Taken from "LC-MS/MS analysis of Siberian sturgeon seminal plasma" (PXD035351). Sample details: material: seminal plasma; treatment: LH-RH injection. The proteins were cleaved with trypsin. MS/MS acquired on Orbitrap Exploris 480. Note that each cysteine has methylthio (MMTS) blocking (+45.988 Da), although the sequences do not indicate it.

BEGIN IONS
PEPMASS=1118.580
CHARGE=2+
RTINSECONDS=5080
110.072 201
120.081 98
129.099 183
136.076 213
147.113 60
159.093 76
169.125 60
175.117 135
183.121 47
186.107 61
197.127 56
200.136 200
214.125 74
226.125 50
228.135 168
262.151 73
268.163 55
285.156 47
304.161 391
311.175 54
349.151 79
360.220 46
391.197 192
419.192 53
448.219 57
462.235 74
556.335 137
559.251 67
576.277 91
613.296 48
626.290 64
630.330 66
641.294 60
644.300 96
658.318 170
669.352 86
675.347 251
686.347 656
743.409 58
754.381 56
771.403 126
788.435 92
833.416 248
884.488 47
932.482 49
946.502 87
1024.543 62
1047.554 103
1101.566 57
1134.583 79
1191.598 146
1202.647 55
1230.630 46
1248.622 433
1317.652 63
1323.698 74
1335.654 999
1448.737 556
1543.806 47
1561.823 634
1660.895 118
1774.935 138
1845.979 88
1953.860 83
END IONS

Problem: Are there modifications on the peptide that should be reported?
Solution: Negative.

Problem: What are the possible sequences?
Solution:
1. NLYANVLISGGSTLFPGLDER (almost certain, 99%)

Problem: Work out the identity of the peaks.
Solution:
120.081,imm(F)
136.076,imm(Y)
175.117,y_1
200.136,a_2
228.135,b_2
268.163,PGL internal
285.156,ANV internal
304.161,y_2
349.151,YAN internal
391.197,b_3
419.192,y_3
448.219,YANV internal
462.235,b_4
559.251,b_5-NH3
576.277,b_5
658.318,b_6-NH3
675.347,b_6
686.347,y_6
771.403,b_7-NH3
788.435,b_7
833.416,y_7
884.488,b_8-NH3
946.502,y_8
1047.554,y_9
1134.583,y_10
1191.598,y_11
1248.622,y_12
1317.652,y_13-H2O
1335.654,y_13
1448.737,y_14
1543.806,y_15-H2O
1561.823,y_15
1660.895,y_16
1774.935,y_17
1845.979,y_18

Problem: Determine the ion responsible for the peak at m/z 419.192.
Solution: Identity of m/z 419.192: y_3 - the last 3 residues (DER), charge 1+.